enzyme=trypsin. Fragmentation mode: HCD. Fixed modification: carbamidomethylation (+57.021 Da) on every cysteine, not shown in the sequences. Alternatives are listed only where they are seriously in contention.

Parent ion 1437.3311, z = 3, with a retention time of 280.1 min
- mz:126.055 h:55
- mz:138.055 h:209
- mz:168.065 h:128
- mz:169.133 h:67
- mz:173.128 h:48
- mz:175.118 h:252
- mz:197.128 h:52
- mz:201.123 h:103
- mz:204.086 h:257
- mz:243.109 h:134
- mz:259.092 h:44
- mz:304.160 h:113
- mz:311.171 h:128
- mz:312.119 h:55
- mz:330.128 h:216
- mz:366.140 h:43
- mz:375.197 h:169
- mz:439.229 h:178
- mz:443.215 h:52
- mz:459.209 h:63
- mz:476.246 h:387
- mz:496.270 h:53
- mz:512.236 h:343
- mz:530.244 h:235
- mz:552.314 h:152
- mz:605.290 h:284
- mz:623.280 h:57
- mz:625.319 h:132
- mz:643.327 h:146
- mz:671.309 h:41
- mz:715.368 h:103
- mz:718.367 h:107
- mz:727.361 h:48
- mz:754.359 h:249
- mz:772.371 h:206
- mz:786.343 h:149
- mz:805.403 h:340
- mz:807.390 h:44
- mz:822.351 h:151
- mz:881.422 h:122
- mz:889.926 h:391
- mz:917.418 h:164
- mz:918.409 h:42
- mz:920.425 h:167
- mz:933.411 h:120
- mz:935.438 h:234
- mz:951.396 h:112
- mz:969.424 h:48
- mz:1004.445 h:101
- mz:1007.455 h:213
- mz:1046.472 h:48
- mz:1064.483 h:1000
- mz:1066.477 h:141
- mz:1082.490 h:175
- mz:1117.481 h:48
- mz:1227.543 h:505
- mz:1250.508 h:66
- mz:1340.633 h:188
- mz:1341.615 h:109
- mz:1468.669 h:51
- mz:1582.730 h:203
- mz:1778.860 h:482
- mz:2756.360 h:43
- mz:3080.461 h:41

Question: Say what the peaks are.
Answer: 169.133 (internal PV-CO), 173.128 (a_2), 175.118 (y_1), 197.128 (internal PV), 201.123 (b_2), 243.109 (internal NQ), 259.092 (internal EE), 304.160 (y_2), 311.171 (internal PVN), 312.119 (internal EEA-H2O), 330.128 (internal EEA), 375.197 (y_3), 439.229 (internal PVNQ), 443.215 (internal EEAI), 459.209 (b_4), 476.246 (y_4), 512.236 (b_5-H2O), 530.244 (b_5), 552.314 (internal PVNQL), 605.290 (y_5), 625.319 (b_6-H2O), 643.327 (b_6), 718.367 (y_6), 754.359 (b_7-H2O), 772.371 (b_7), 805.403 (y_7), 881.422 (y_16-NH3^2), 889.926 (y_16^2), 917.418 (b_8-H2O), 920.425 (y_8), 935.438 (b_8), 1007.455 (y_9), 1046.472 (y_10-H2O), 1064.483 (y_10), 1082.490 (b_9), 1227.543 (y_11), 1340.633 (y_12), 1468.669 (y_13), 1582.730 (y_14), 1778.860 (y_16)

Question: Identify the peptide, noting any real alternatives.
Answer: TVEEAIEYFPESLCAQFAMDSLPVNQLYGSDSLETAER
Confidence in the match: 99%
Next best: none close

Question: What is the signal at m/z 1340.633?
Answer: m/z 1340.633, ion y_12, the last 12 residues (LYGSDSLETAER), charge 1+.

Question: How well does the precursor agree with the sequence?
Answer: The error is -0.1 ppm, given a calculated m/z of 1437.3312.